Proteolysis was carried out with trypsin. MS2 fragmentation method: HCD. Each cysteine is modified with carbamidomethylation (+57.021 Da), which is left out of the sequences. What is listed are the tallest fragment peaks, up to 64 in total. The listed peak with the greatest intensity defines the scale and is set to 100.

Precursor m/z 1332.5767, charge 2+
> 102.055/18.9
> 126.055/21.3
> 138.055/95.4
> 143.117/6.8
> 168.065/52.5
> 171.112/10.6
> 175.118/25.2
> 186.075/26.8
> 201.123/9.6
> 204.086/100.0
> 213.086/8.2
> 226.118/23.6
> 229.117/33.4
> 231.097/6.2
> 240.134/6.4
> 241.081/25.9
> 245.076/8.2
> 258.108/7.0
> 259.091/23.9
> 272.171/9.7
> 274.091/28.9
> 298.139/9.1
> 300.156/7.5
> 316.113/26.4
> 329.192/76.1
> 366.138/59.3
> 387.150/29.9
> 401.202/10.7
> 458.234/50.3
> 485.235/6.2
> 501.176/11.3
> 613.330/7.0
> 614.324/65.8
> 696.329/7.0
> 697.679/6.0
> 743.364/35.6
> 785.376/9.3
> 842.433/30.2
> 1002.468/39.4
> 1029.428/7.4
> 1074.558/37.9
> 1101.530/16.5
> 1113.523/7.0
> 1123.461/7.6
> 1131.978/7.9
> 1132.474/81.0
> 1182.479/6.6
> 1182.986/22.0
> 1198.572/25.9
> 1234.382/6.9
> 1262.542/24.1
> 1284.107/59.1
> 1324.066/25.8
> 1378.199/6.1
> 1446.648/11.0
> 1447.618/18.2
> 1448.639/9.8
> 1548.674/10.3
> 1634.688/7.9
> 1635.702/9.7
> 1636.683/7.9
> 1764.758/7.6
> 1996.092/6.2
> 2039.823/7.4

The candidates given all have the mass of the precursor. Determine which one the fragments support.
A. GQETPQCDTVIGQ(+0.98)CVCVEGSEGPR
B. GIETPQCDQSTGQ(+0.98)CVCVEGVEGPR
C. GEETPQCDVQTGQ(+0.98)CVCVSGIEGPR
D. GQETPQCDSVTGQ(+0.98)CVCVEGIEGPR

Pick B, GIETPQCDQSTGQ(+0.98)CVCVEGVEGPR. b and y ions matched in the spectrum: 5 for A, 18 for B, 5 for C and 4 for D.

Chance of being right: 0.98
Assignments: 1132.474 y20 2+ | 329.192 y3 | 614.324 y6 | 458.234 y4 | 1002.468 y9 | 743.364 y7 | 842.433 y8 | 175.118 y1 | 1182.986 y21 2+ | 102.055 immonium E | 1447.618 y13 | 1101.530 y10 | 501.176 int PQCD | 401.202 b4 | 171.112 b2 | 1548.674 y14 | 272.171 y2 | 1635.702 y15 | 1123.461 y20-H2O 2+ | 300.156 b3 | 1029.428 b9 | 143.117 a2